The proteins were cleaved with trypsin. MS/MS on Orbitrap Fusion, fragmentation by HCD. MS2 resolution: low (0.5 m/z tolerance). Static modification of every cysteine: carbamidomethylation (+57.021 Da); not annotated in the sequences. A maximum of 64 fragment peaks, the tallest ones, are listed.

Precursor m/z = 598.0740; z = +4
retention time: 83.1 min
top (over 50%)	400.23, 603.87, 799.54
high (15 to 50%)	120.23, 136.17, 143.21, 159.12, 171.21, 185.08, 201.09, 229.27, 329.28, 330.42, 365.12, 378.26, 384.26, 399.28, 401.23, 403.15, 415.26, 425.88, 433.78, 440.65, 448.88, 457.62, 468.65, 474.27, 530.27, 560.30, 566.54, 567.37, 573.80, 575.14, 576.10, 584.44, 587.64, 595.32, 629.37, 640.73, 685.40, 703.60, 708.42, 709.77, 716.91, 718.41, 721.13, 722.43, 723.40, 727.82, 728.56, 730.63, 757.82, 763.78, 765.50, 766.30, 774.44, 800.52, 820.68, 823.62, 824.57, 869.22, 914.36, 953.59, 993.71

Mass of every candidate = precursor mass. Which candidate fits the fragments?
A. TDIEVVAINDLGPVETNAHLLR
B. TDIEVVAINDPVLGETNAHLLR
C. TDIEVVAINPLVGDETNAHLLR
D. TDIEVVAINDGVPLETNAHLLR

A, peptide TDIEVVAINDLGPVETNAHLLR. Matched ions (b and y): 14 for A, 10 for B, 9 for C and 10 for D.

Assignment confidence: almost certain
Fragment matches: 384.26 is y3-NH3, 403.15 is y11+++, 603.87 is y11++, 723.40 is y6, 728.56 is b7, 824.57 is y7, 953.59 is y8